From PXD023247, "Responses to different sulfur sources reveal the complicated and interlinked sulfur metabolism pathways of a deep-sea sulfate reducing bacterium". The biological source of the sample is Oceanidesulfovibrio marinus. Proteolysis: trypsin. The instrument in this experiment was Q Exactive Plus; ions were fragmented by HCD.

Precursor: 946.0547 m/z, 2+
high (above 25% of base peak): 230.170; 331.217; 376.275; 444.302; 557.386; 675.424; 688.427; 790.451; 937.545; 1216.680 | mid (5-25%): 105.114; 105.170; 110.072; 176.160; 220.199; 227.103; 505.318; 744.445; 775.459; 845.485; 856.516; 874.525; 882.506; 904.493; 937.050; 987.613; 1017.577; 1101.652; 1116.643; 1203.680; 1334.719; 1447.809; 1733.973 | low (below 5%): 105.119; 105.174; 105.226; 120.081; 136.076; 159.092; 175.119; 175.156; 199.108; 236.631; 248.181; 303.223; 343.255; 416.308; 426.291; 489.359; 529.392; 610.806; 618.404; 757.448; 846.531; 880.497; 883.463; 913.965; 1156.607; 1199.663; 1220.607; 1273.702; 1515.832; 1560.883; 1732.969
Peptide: [+229.1629]-TLIMSVINN[+0.9840]GIEK[+229.1629], 0.99
Chemical formula: C78[13C]8H149N17[15N]2O25S | Theoretical neutral mass: 1890.0902 Da | Precursor mass error: +2.5 ppm | Explained intensity: 81% | Bond coverage: 12 of 12 | From protein: TetR/AcrR family transcriptional regulator (DQK91_10310, A0A6P1ZGU6) | Location: 128-140 | Stretches of unproven order: none
Fragment matches:
* 230.170 = whole tag
* 303.223 = a1+
* 331.217 = b1+
* 376.275 = y1+
* 416.308 = a2+
* 426.291 = b2-H2O+
* 444.302 = b2+
* 505.318 = y2+
* 529.392 = a3+
* 557.386 = b3+
* 618.404 = y3+
* 675.424 = y4+
* 688.427 = b4+
* 757.448 = b5-H2O+
* 775.459 = b5+
* 790.451 = y5+
* 846.531 = a6+
* 856.516 = b6-H2O+
* 874.525 = b6+
* 904.493 = y6+
* 937.050 = prec-H2O++
* 937.545 = prec-NH3++
* 987.613 = b7+
* 1017.577 = y7+
* 1101.652 = b8+
* 1116.643 = y8+
* 1199.663 = b9-NH3+
* 1203.680 = y9+
* 1216.680 = b9+
* 1273.702 = b10+
* 1334.719 = y10+
* 1447.809 = y11+
* 1515.832 = b12+
* 1560.883 = y12+